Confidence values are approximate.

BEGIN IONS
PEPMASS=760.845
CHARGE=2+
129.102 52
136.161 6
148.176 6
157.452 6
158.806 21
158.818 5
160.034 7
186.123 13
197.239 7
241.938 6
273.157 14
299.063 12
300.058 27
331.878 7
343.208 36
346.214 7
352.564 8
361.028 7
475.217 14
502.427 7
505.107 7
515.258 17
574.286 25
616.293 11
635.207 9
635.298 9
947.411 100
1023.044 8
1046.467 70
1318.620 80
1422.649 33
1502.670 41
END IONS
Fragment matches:
343.21,y3 +APR
515.26,y5 +GD
947.41,y9
1046.47,y10 +V
616.29,y12^2 +GK
1318.62,y13 +S
475.22,b5
574.29,b6 +V
186.12,internal GK
273.16,internal SGK
First choice: SDSGKVSTEN(deam)GDAPR
Estimated probability: 0.85
Other contenders: something unlisted, 0.15
Modifications: deamidation on N10
Cleavages seen: 6 of 14
Observed mass: 1519.675 Da
Order not shown by the fragments: S1-D2, G4-K5, S7-N10, G11-D12, A13-R15

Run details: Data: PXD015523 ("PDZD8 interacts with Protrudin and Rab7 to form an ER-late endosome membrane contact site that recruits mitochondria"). The sample derives from Homo sapiens. Conditions of this sample: strain: HCT116; material: cells; treatment: DSP crosslinking; extract: immunoprecipitation, on-bead tryptic digest. enzyme=trypsin. The experiment used Q Exactive Plus as its mass spectrometer. Multiply charged fragments may be listed at their singly charged m/z, since the data were charge-deconvoluted.